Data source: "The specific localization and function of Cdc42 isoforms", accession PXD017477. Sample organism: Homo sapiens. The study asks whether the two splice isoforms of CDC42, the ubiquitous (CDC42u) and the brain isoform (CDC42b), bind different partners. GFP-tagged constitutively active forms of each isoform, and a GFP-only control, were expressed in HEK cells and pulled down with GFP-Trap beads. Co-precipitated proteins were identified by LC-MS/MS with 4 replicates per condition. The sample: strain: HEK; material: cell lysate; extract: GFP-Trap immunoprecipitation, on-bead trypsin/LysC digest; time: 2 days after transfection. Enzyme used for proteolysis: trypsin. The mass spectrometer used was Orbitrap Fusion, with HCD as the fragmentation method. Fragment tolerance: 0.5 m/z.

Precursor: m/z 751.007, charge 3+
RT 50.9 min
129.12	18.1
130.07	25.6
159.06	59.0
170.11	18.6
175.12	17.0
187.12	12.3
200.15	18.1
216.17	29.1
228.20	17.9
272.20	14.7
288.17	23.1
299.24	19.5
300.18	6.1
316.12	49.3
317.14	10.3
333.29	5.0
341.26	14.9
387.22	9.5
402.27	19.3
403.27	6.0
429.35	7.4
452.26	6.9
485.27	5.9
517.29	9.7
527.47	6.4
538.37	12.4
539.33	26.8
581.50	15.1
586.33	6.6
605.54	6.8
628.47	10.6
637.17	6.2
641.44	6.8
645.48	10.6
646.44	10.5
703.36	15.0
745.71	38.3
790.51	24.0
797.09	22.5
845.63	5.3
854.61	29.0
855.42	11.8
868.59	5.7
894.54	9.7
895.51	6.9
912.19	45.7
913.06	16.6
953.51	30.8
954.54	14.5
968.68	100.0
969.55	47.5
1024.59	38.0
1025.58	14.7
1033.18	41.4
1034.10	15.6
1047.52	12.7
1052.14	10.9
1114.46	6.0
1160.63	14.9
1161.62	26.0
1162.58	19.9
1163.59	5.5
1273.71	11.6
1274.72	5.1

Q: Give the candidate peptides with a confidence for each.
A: WELDDSSEKHAYSWDINR
Probability correct: 99%

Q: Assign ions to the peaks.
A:
y16^2 968.68
W immonium 159.06
b2 316.12
y15^2 912.19
y17^2 1033.18
y8 1024.59
y7 953.51
y14^2 854.61
y9 1161.62
y6 790.51
a2 288.17
y13^2 797.09
y9+i 1162.58
y3 402.27
y1 175.12
y9^2 581.50
y5 703.36
y2-17 272.20
y8+i 1025.58
y7+i 954.54
y10^2 645.48
y4 517.29
b3 429.35
b10-18^2 605.54
y3+i 403.27
y14-18^2 845.63

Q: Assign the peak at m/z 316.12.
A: You are looking at b2 at m/z 316.12, which corresponds to the first 2 residues (WE), charge 1+.